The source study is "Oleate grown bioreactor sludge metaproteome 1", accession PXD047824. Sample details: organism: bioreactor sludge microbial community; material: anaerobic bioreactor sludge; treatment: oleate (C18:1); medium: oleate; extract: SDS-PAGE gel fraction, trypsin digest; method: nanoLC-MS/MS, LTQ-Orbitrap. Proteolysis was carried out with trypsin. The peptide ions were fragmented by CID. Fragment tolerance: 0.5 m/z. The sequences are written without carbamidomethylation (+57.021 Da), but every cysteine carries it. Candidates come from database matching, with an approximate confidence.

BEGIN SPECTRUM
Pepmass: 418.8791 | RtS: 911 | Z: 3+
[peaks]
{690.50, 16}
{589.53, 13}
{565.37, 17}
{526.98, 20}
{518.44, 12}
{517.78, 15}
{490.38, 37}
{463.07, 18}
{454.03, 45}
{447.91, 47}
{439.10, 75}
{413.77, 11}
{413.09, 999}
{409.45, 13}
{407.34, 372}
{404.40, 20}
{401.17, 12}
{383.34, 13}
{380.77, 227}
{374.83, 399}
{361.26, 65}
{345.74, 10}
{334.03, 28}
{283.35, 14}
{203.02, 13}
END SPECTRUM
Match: DSKPHTVEWR
Assignment confidence: high
Modifications: none; Formula: C55H83N17O17; Calculated monoisotopic mass: 1253.6153 Da; Intensity explained: 60%; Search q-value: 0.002; Measured neutral mass: 1253.615 Da
Fragment ions:
* 361.26 = y2 +WR
* 490.38 = y3 +E
* 690.50 = y5 +TV
* 526.98 = y8^2 +KPH
* 380.77 = y9^3 +S
* 565.37 = b5
* 334.03 = b6^2 +T
* 447.91 = b8^2 +VE
* 454.03 = y7-18^2
* 413.09 = p-18^3